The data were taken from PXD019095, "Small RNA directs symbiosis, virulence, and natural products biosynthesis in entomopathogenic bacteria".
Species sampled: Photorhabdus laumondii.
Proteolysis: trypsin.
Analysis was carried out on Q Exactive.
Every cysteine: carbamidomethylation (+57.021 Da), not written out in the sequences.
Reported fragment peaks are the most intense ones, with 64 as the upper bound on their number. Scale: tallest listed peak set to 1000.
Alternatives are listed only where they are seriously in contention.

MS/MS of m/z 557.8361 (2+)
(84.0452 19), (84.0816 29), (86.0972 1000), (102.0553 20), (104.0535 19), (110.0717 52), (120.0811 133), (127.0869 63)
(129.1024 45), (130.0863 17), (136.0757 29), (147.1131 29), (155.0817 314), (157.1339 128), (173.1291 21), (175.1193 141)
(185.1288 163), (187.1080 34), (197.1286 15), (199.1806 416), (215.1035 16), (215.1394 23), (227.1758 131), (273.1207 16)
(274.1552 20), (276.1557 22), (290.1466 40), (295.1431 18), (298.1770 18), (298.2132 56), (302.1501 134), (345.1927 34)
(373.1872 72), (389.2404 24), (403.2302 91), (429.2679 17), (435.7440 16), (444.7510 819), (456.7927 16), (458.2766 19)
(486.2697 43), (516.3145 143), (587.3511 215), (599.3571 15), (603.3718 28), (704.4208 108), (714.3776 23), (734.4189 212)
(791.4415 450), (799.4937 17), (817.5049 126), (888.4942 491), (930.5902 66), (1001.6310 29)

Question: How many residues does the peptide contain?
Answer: The peptide has 10 residues.

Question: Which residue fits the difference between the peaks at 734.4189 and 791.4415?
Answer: Between the peaks lies a gap of 57.0226, matching glycine (G), for which the residue mass is 57.0215.

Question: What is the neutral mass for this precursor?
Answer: Computed: 1113.658 Da. Method: (m/z − 1.00728) × 2.

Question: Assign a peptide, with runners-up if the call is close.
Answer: LLPGFALLDR, probability 0.99

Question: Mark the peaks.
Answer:
imm L/I	86.0972
y8++	444.7510
y8	888.4942
y7	791.4415
a2	199.1806
internal PG	155.0817
y5	587.3511
y6	734.4189
y4	516.3145
y1	175.1193
internal PGF	302.1501
imm F	120.0811
b2	227.1758
y3	403.2302
internal PGFA	373.1872
internal PG-CO	127.0869
internal PGFAL	486.2697
y2	290.1466
y8-H2O++	435.7440
y2-NH3	273.1207
b6	599.3571
Likely interfering peptide: LAILTTLLEK, 2+, precursor 557.86. Ions: y1 147.1131, b2 185.1288, y2 276.1557, b3 298.2132, y3 389.2404, y5 603.3718, y6 704.4208, y7 817.5049, y8 930.5902, y9 1001.6310